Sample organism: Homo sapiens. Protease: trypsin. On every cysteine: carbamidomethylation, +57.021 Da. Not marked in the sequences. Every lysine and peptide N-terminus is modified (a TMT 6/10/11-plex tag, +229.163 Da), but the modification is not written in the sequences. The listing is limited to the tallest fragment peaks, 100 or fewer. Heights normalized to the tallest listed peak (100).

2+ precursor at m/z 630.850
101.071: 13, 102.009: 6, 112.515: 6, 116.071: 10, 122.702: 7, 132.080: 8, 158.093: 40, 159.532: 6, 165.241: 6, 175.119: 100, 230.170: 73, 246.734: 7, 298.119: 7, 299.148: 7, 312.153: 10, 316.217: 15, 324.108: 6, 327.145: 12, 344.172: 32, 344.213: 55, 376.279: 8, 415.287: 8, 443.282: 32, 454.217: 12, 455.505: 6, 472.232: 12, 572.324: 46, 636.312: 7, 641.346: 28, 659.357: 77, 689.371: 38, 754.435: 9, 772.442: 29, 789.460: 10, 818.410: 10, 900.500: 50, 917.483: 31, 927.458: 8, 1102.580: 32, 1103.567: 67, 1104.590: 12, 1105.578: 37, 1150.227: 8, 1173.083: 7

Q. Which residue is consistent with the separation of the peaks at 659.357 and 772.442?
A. A residue mass of 113.084, that of leucine or isoleucine (L/I), matches the observed gap of 113.085.

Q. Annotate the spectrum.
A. 175.119 [y1]; 659.357 [b4]; 230.170 [cleaved tag]; 344.213 [b1]; 900.500 [b6]; 572.324 [b3]; 158.093 [y1-NH3]; 689.371 [y5]; 344.172 [y2-NH3]; 443.282 [b2]; 917.483 [y7]; 772.442 [b5]; 641.346 [b4-H2O]; 316.217 [a1]; 101.071 [Imm-Q]; 472.232 [y3-NH3]; 818.410 [y6]; 754.435 [b5-H2O]; 415.287 [a2]

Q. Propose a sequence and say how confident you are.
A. NVESIQWR (confident, 99%)

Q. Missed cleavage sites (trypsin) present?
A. None.

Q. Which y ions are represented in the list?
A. y1, y5, y6 and y7.